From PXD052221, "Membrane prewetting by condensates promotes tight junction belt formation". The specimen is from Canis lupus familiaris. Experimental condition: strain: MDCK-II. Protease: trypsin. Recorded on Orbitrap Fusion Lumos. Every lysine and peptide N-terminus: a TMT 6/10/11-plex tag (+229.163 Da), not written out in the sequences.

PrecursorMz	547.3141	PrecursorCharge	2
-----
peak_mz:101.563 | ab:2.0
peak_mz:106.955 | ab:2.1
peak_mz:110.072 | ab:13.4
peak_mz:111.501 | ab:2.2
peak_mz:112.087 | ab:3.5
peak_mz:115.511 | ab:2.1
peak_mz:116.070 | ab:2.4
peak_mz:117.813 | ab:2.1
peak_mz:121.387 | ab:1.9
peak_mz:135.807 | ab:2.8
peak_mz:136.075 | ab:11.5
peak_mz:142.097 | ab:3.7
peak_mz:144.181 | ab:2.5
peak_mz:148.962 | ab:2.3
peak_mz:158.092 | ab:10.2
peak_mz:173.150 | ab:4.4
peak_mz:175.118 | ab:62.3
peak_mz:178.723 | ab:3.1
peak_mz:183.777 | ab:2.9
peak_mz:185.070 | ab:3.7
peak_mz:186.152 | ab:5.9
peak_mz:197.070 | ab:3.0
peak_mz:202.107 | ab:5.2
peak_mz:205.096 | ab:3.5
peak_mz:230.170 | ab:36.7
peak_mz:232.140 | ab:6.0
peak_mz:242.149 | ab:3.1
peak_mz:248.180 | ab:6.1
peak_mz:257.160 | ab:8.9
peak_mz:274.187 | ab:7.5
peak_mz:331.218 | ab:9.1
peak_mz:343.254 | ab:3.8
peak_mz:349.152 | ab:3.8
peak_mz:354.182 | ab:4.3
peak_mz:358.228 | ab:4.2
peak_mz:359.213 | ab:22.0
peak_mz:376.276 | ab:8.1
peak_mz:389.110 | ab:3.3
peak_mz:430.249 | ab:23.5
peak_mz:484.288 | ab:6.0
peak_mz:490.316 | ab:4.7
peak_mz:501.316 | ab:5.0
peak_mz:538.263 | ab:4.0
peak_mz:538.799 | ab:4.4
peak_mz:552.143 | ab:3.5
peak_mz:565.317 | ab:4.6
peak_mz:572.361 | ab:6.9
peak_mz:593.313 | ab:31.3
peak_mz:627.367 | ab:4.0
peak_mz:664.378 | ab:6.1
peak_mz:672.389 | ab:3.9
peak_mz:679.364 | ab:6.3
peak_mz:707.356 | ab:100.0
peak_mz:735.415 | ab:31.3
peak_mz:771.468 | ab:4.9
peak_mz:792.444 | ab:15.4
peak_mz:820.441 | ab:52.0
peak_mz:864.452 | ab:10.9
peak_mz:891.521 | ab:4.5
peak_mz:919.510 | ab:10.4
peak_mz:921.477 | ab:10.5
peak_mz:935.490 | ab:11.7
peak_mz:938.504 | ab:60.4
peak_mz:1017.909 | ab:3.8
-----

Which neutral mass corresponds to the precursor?
Subtract 1.00728 from the m/z and multiply the result by 2: 1092.614 Da.

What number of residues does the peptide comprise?
7 residues long.

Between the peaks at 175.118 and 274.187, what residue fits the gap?
Observed difference: 99.069. Matching residue: valine (V). Residue mass: 99.068.

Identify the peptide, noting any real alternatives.
EAYNLVR
ID confidence: confident, 99%

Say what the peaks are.
112.09	immonium R-NH3
136.08	immonium Y
158.09	y1-NH3
175.12	y1
230.17	cleaved tag
257.16	y2-NH3
274.19	y2
331.22	a1
349.15	int. AYN
359.21	b1
430.25	b2
484.29	y4-NH3
501.32	y4
538.80	prec-NH3^2
565.32	a3
593.31	b3
664.38	y5
679.36	a4
707.36	b4
735.42	y6
792.44	a5
820.44	b5
919.51	b6